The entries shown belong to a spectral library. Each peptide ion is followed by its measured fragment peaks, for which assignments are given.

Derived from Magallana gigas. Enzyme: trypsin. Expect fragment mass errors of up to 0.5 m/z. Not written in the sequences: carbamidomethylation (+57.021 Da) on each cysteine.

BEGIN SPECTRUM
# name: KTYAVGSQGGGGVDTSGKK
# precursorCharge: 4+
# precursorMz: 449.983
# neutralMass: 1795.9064
{354.2, 9} (b7^2)
{359.4, 4}
{364.7, 8}
{393.7, 7}
{400.8, 8}
{406.7, 22}
{409.3, 13}
{410.0, 6}
{412.6, 22} (y14^3)
{415.3, 29}
{418.6, 12} (b8^2)
{425.2, 6}
{426.4, 4}
{431.6, 6}
{432.5, 11}
{435.6, 4}
{436.9, 11}
{437.8, 25} (b9-H2O^2)
{438.6, 15}
{439.6, 7}
{440.8, 14}
{441.5, 100}
{464.4, 14} (b4)
{465.4, 3} (b4+i)
{482.0, 76} (y11^2)
{482.9, 6}
{523.5, 4}
{537.5, 5}
{545.0, 4}
{546.0, 21} (y12^2)
{551.2, 7}
{563.3, 16} (b5)
{564.4, 5} (b5+i)
{589.5, 6} (y13^2)
{609.0, 14}
{610.1, 4}
{618.0, 31} (y14^2)
{619.0, 4}
{620.4, 5} (b6)
{694.1, 7}
END SPECTRUM
Reliability: high